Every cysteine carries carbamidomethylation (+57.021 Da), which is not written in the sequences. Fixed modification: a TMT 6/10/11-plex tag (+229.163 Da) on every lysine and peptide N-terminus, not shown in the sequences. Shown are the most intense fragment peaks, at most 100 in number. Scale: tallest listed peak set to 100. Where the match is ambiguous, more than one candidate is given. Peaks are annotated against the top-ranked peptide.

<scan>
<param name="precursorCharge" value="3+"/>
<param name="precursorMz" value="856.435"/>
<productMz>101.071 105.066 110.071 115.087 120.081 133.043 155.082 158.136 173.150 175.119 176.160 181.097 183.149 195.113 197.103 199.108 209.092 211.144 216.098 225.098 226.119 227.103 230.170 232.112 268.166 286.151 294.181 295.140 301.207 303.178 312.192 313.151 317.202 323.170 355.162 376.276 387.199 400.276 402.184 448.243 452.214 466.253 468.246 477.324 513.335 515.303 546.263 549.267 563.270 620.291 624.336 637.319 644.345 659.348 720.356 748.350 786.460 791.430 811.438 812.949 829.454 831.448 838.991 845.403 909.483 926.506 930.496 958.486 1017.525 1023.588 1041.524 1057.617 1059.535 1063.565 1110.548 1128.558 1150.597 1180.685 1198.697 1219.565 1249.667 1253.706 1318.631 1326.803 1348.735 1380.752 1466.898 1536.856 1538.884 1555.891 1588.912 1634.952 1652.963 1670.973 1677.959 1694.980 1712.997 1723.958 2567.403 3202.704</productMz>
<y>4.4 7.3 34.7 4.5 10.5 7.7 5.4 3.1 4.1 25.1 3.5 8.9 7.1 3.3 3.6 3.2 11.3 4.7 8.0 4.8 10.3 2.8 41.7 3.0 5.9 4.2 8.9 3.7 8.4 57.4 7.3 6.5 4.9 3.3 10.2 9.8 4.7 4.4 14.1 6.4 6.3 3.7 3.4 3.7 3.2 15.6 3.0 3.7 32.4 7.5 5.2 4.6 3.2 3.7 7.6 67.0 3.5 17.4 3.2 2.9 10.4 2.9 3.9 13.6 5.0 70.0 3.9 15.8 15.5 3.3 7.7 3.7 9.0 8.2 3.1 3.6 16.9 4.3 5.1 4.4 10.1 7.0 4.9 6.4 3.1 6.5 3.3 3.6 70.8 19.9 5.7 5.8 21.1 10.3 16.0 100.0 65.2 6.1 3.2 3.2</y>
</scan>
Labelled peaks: Q immonium at 101.071 | H immonium at 110.071 | C(cam) immonium at 133.043 | y1 at 175.119 | intact tag at 230.170 | internal-PGL at 268.166 | y2-NH3 at 286.151 | internal-PLT-H2O at 294.181 | y2 at 303.178 | internal-PLT at 312.192 | b1 at 317.202 | b2 at 448.243 | y4 at 546.263 | b3 at 563.270 | b4 at 620.291 | internal-PGLLQD at 624.336 | y5 at 659.348 | a5 at 720.356 | b5 at 748.350 | y7-H2O at 811.438 | y7 at 829.454 | b6 at 845.403 | y8-NH3 at 909.483 | y8 at 926.506 | a7 at 930.496 | b7 at 958.486 | b8-H2O at 1041.524 | b8 at 1059.535 | y9 at 1063.565 | y10 at 1150.597 | b9 at 1219.565 | y11 at 1249.667 | b10 at 1318.631 | y12 at 1348.735
Top candidate: SMN[+0.9840]GQPLTCVVSHPGLLQDQR
Conf.: 0.99
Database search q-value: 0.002; Source protein: Nectin-4 (NECTIN4, Q96NY8); Species: Homo sapiens; Precursor neutral mass: 2566.283 Da

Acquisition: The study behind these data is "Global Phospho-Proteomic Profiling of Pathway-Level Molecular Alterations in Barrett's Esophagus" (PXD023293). Species of origin: Homo sapiens. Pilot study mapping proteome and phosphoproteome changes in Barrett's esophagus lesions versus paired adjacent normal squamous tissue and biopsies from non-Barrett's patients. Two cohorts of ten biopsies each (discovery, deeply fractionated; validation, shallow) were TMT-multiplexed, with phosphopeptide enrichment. Proteins were subjected to digestion with trypsin. Analysis was carried out on Q Exactive HF-X. Note that fragments of known charge are reported as if singly charged.